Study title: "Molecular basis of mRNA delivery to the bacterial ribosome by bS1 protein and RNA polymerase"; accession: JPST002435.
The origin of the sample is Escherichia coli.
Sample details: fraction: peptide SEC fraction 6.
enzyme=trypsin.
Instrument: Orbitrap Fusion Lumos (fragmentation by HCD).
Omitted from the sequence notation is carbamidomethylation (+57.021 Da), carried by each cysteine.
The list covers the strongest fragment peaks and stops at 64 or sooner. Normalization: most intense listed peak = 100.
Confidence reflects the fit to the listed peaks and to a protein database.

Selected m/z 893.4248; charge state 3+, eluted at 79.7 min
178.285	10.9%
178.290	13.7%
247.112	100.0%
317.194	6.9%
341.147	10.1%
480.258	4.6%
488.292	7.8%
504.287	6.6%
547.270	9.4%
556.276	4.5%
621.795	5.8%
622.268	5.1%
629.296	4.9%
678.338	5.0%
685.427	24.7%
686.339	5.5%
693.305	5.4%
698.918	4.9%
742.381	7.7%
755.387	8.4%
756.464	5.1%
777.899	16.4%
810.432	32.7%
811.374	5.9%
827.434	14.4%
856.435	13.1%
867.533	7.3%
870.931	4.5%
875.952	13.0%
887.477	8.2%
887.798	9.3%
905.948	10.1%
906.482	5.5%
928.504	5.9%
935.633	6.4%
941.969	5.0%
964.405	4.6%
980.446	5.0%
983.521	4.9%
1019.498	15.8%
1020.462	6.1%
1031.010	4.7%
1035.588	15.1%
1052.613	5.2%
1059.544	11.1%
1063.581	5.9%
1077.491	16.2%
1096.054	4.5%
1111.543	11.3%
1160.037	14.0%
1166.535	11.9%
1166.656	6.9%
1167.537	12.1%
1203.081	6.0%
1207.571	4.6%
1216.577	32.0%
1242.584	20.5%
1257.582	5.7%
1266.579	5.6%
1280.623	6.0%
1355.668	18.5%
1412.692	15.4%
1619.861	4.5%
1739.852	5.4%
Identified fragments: y2 +PM (247.112), y12 (1266.579), b12 (1111.543), b12²⁺ (556.276), b13 +M (1242.584), b13²⁺ (621.795), b14 +L (1355.668), b14²⁺ (678.338), b15 +G (1412.692), b18 +PMV (1739.852), b19²⁺ +A (905.948), b24²⁺ (1160.037), b25²⁺ +I (1216.577), b8-H2O (693.305), b11-H2O (980.446), b12-H2O²⁺ (547.270), b25-H2O²⁺ (1207.571)
Sequence: HSTGGVGDVTSLMLGPMVAACGGYIPM
Confidence: very likely
Alternative assignments: none
Monoisotopic mass: 2677.2372 Da
Mass error: +5.7 ppm
Bond coverage: 8 of 26
Organism: Escherichia coli
Neutral mass: 2677.253 Da
Residues the ladder does not order: H1-L12, P16-V18, A20-Y24, P26-M27